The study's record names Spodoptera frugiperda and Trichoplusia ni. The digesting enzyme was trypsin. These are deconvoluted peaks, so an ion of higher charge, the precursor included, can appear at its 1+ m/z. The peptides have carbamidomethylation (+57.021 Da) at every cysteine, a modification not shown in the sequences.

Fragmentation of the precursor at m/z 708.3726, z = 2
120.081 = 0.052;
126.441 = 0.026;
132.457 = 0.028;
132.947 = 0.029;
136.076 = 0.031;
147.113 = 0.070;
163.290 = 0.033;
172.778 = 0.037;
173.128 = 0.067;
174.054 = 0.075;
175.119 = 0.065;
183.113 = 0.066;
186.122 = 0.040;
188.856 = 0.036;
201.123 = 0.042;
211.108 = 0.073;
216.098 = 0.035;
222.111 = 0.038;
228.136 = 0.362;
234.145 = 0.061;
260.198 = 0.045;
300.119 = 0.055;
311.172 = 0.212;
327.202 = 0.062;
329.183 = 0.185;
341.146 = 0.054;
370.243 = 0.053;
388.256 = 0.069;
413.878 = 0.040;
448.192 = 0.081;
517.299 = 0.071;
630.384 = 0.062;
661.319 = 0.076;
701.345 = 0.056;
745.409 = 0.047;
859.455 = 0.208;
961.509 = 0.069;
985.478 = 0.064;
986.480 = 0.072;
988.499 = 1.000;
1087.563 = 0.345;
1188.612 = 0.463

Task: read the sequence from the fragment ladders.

The neutral mass calculated from the precursor m/z 708.3726 and charge 2+ is 1414.731 Da.

y series, C-terminal residue first, counted from water plus a proton (19.018):
y1 147.113: +128.095 = K
y2 260.198: +113.085 = L/I
y3 388.256: +128.058 = Q
y4 517.299: +129.043 = E
y5 630.384: +113.085 = L/I
y6 745.409: +115.025 = D
y7 859.455: +114.046 = N
y8 988.499: +129.044 = E
y9 1087.563: +99.064 = V
y10 1188.612: +101.049 = T
Whole peptide (MH+) minus the last y ion: 227.13 = a gap that could be A + R, or L/I + N, or Q + V

b series, N-terminal end first, starting from the mass of a proton (1.007):
b2 228.136: +227.129 = a gap that could be A + R, or L/I + N, or Q + V
b3 329.183: +101.047 = T

Partial sequence: {227.129}TVENDLEQLK. Mass does not tell L from I, so L stands for either.

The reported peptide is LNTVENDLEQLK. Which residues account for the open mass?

Gap 227.129 -> LN (227.127)
Calculated mass 1414.730 Da; observed 1414.731 Da.

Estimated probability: 0.99
Assignments: y1+ = 147.113, y2+ = 260.198, y3+ = 388.256, y4+ = 517.299, y5+ = 630.384, y6+ = 745.409, y7+ = 859.455, y8+ = 988.499, y9+ = 1087.563, y10+ = 1188.612, b2+ = 228.136, b3+ = 329.183, y3-H2O+ = 370.243, b2-NH3+ = 211.108, b3-H2O+ = 311.172, int TV-CO = 173.128, int TV-H2O = 183.113, int TV = 201.123, int NT = 216.098